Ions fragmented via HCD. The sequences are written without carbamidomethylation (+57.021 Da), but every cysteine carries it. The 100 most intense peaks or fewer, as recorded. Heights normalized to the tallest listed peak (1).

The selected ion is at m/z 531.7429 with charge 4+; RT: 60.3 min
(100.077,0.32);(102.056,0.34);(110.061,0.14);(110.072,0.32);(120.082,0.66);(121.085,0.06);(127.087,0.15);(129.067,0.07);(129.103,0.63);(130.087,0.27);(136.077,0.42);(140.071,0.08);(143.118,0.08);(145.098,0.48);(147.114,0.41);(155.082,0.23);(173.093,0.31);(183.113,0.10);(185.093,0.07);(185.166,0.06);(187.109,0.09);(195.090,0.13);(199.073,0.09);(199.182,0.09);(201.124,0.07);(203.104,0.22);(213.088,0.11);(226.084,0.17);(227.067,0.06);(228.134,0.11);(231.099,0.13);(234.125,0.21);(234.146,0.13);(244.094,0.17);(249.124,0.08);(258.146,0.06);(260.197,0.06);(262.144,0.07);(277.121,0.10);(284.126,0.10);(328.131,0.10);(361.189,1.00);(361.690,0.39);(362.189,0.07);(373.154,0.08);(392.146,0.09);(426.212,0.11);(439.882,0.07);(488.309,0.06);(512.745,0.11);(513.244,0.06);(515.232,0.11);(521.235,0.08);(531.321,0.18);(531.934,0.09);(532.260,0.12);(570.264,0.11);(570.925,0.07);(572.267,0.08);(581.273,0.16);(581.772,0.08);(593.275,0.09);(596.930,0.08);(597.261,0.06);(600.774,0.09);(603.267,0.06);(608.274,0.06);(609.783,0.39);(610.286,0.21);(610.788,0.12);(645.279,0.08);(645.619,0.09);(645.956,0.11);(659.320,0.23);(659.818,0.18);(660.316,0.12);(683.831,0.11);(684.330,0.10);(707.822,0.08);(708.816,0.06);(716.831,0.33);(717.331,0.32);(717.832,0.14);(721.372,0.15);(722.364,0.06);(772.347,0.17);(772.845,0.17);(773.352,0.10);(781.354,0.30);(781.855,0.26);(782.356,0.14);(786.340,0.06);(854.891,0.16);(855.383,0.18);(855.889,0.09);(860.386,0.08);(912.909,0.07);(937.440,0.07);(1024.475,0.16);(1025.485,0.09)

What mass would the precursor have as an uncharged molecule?
2122.942 Da; that is (m/z − 1.00728) times 4.

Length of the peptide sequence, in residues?
Length: 19 residues.

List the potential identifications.
ATENFEDVGHSTDAREMSK
Probability correct: 99%

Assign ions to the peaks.
102.056 imm. E, 110.072 imm. H, 120.082 imm. F, 121.085 imm. F isotope, 129.103 y1-H2O+, 130.087 y1-NH3+, 145.098 a2+, 147.114 y1+, 155.082 b2-H2O+, 173.093 b2+, 195.090 internal GH, 203.104 internal TE-CO, 213.088 internal TE-H2O, 226.084 internal EN-H2O, 231.099 internal TE, 234.146 y2+, 244.094 internal EN, 249.124 internal FE-CO, 277.121 internal FE, 284.126 b3-H2O+, 361.189 y6++, 361.690 y6++ isotope, 362.189 y6++ 2nd isotope, 392.146 internal FED, 439.882 y12+++, 512.745 y9++, 513.244 y9++ isotope, 521.235 y14+++, 570.264 y15+++, 572.267 y10-H2O++, 581.273 y10++, 581.772 y10++ isotope, 600.774 y11-H2O++, 608.274 y16+++, 609.783 y11++, 610.286 y11++ isotope, 610.788 y11++ 2nd isotope, 659.320 y12++, 659.818 y12++ isotope, 660.316 y12++ 2nd isotope, 707.822 y13-H2O++, 716.831 y13++, 717.331 y13++ isotope, 717.832 y13++ 2nd isotope, 721.372 y6+, 772.347 y14-H2O++, 772.845 y14-H2O++ isotope, 773.352 y14-H2O++ 2nd isotope, 781.354 y14++, 781.855 y14++ isotope, 782.356 y14++ 2nd isotope, 854.891 y15++, 937.440 y8+, 1024.475 y9+, 1025.485 y9+ isotope

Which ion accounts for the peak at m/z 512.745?
You are looking at y9++ at m/z 512.745, which corresponds to the last 9 residues (STDAREMSK), charge 2+.

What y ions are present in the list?
y1, y2, y6, y8, y9, y10, y11, y12, y13, y14, y15 and y16.